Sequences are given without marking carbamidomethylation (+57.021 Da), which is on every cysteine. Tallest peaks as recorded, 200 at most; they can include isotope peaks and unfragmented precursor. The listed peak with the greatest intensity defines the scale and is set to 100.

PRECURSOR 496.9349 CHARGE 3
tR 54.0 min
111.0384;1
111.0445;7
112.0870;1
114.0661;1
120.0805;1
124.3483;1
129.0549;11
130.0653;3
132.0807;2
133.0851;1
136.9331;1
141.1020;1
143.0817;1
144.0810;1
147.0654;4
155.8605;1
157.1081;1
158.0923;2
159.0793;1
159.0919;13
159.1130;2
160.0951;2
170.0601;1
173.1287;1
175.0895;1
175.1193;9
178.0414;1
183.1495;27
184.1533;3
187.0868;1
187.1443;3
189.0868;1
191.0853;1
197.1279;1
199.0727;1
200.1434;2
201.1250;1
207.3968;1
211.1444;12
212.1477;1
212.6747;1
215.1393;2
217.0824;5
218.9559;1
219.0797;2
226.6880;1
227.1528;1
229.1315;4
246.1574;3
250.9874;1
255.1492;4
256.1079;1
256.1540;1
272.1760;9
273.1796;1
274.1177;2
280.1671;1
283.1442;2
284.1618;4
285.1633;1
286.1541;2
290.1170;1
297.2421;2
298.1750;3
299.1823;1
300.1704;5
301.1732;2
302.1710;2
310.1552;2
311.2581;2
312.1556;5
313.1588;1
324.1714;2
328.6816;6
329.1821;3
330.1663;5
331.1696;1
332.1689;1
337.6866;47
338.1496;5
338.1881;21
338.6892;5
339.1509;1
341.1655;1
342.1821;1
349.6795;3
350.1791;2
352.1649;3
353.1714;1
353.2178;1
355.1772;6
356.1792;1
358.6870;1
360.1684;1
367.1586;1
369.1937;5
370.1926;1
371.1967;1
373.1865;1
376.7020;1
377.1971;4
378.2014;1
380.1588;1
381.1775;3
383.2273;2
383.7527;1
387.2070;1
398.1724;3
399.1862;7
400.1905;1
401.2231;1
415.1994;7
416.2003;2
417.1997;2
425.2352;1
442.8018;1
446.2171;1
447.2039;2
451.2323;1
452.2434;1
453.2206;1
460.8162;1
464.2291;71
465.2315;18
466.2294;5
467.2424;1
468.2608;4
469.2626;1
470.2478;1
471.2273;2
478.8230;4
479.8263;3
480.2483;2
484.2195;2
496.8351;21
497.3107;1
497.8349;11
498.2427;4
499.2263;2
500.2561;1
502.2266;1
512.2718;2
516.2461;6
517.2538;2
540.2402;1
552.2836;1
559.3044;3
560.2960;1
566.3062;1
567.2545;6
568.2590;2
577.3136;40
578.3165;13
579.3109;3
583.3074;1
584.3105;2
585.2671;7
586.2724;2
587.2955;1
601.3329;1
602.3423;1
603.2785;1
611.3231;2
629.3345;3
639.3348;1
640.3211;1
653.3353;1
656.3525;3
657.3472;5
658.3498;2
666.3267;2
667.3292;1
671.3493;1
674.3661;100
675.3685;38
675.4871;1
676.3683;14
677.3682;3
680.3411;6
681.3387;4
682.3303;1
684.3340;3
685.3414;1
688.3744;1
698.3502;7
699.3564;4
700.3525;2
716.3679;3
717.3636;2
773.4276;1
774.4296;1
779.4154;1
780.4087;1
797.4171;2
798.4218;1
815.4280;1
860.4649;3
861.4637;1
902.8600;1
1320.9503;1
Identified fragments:
175.12: y(1)+
246.16: y(2)+
377.20: y(3)+
464.23: y(4)+
577.31: y(5)+
674.37: y(6)+
337.69: y(6)++
773.43: y(7)+
860.46: y(8)+
300.17: b(2)+
415.20: b(3)+
516.25: b(4)+
629.33: b(5)+
716.37: b(6)+
815.43: b(7)+
157.11: y(1)-H2O+
158.09: y(1)-NH3+
229.13: y(2)-NH3+
360.17: y(3)-NH3+
446.22: y(4)-H2O+
447.20: y(4)-NH3+
559.30: y(5)-H2O+
656.35: y(6)-H2O+
328.68: y(6)-H2O++
611.32: b(5)-H2O+
698.35: b(6)-H2O+
797.42: b(7)-H2O+
272.18: a(2)+
387.21: a(3)+
601.33: a(5)+
173.13: LS-CO internal
183.15: PL-CO internal
187.14: TL-CO internal
189.09: DT-CO internal
191.09: SM-CO internal
197.13: VP internal
199.07: DT-H2O internal
201.13: LS internal
211.14: PL internal
215.14: TL internal
217.08: DT internal
219.08: SM internal
280.17: PLS-H2O internal
284.16: SVP internal
290.12: SMA internal
298.18: PLS internal
302.17: TLS internal
312.16: LDT-H2O internal
330.17: LDT internal
417.20: DTLS internal
500.26: PLSMA internal
112.09: immonium R-NH3
159.09: immonium W
160.10: immonium W M+1
184.15: PL-CO internal M+1
212.15: PL internal M+1
273.18: a(2)+ M+1
285.16: SVP internal M+1
301.17: b(2)+ M+1
313.16: LDT-H2O internal M+1
329.18: y(6)-H2O++ M+1
331.17: LDT internal M+1
338.19: y(6)++ M+1
338.69: y(6)++ M+2
378.20: y(3)+ M+1
416.20: b(3)+ M+1
465.23: y(4)+ M+1
517.25: b(4)+ M+1
578.32: y(5)+ M+1
675.37: y(6)+ M+1
676.37: y(6)+ M+2
677.37: y(6)+ M+3
699.36: b(6)-H2O+ M+1
798.42: b(7)-H2O+ M+1
861.46: y(8)+ M+1
Top candidate: WLDTLSVPLSMAR [almost certain]
Molecular formula: C67H109N17O19S
Theoretical neutral mass: 1487.7806 Da
Error: +1.5 ppm
Intensity explained: 71%
Taxon: Homo sapiens
Neutral mass: 1487.783 Da

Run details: The sample comes from Homo sapiens. Peptides were generated by digestion with trypsin. Which fragmentation method? HCD.